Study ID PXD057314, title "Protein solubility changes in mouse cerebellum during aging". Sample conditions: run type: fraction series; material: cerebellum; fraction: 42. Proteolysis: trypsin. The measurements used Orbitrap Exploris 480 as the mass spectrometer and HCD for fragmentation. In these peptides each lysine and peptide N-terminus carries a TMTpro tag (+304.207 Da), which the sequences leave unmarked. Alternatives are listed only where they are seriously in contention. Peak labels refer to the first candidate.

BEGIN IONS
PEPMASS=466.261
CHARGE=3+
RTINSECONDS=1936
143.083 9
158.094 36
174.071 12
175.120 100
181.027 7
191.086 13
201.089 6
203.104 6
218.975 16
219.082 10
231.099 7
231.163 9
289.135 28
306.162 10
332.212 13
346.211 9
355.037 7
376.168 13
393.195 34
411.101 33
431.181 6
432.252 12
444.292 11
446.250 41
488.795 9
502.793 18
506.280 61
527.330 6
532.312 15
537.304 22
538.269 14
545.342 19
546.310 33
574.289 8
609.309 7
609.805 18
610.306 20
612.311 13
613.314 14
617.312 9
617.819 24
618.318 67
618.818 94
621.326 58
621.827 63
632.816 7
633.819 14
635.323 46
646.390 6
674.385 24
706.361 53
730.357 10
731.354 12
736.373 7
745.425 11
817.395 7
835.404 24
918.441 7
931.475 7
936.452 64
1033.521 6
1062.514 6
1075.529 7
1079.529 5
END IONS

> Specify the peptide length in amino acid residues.
Residue count: 9.

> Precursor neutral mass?
It comes to 1395.761 Da, via (m/z − 1.00728) × 3.

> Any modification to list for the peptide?
Nope.

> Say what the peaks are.
y1+: 175.120
y2+: 306.162
y3+: 393.195
y4+: 506.280
y5+: 635.323
y6+: 706.361
y7+: 835.404
y8+: 936.452
b1++: 231.163
b3++: 346.211
b5++: 446.250
b6++: 502.793
b7++: 546.310
y1-NH3+: 158.094
y2-NH3+: 289.135
y3-NH3+: 376.168
y5-H2O+: 617.312
y7-H2O+: 817.395
y8-H2O+: 918.441
b2-NH3+: 545.342
b3-NH3+: 674.385
b4-NH3+: 745.425
b7-H2O++: 537.304
int. SM-CO: 191.086
int. EA: 201.089
int. TE-CO: 203.104
int. SM: 219.082
int. TE: 231.099
int. TEAE: 431.181

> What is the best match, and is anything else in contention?
- RTEAELSMR, secure, 99%

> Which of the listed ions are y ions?
y1, y2, y3, y4, y5, y6, y7 and y8.

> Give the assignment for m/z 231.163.
What appears at m/z 231.163 is b1++, namely the first residue (R), charge 2+.

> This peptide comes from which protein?
SRC kinase signaling inhibitor 1 (Srcin1, A0A571BG39), residues 689 to 697.